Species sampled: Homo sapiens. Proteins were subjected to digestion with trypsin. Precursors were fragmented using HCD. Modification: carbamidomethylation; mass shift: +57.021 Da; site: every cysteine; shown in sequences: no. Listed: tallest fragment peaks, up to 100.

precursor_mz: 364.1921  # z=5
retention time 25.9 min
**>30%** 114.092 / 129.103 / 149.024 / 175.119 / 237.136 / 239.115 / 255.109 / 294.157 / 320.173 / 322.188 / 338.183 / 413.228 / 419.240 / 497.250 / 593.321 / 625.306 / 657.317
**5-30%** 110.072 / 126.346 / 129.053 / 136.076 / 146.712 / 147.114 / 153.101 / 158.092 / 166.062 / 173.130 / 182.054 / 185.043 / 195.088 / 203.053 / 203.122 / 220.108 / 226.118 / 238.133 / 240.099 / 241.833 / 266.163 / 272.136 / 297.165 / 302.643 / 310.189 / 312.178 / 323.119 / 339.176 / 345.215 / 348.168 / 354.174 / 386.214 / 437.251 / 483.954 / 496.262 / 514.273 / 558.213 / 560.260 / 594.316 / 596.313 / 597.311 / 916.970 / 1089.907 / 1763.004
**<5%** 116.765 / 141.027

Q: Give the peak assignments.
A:
175.119  y1+
312.178  y2+
413.228  y3+
560.260  y4+
657.317  y5+
237.136  b2+
338.183  b3+
437.251  b4+
158.092  y1-NH3+
496.262  y4-CH4SO+
593.321  y5-CH4SO+
320.173  b3-H2O+
419.240  b4-H2O+
310.189  a3+
497.250  int. DRPQ
110.072  imm. H

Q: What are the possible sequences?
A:
1) VHTVVDRPQQPM(ox)THR | 99%

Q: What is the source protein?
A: BAG family molecular chaperone regulator 3 (BAG3, O95817), residues 295 to 309.

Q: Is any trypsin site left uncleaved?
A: None.

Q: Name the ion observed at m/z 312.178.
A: The identity of the m/z 312.178 peak is y2+: the last 2 residues (HR), charge 1+.